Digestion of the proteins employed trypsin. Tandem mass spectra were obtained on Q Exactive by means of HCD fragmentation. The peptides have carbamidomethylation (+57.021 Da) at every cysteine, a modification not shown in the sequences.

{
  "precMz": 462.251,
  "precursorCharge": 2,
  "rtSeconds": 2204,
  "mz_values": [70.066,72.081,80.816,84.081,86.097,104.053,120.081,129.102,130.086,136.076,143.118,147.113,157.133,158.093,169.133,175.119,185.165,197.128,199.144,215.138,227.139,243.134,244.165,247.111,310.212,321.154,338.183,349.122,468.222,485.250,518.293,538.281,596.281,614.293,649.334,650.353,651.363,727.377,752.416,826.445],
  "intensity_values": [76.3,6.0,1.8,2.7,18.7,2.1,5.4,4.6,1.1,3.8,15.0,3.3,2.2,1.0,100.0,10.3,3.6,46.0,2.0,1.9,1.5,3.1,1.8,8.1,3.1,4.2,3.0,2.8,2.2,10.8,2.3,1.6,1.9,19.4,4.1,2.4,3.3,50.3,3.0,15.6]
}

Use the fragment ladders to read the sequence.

The 2+ precursor ion, m/z 462.251, has neutral mass 922.487 Da.

y series from the C-terminal end, starting value H2O + H+ (19.018):
y1 175.119: +156.101 = R
y2 338.183: +163.064 = Y
y3 485.250: +147.067 = F
y4 614.293: +129.043 = E
y5 727.377: +113.084 = L/I
y6 826.445: +99.068 = V
Subtract the last y ion from the whole peptide (MH+): 97.05 = P

b series, N-terminal end first, starting from the mass of a proton (1.007):
b2 197.128: +196.121 = perhaps P + V (order unknown)
b3 310.212: +113.084 = L/I

The peptide PVIEFYR is the match, with a theoretical mass of 922.491 Da. Telling L from I takes more than these masses.

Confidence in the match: secure
What each peak is:
y1: 175.119
y2: 338.183
y3: 485.250
y4: 614.293
y5: 727.377
y6: 826.445
b2: 197.128
b3: 310.212
y1-17: 158.093
y2-17: 321.154
y3-17: 468.222
y4-18: 596.281
a2: 169.133
int. IE-28: 215.138
int. IE: 243.134
imm P: 70.066
imm V: 72.081
imm L/I: 86.097
imm F: 120.081
imm Y: 136.076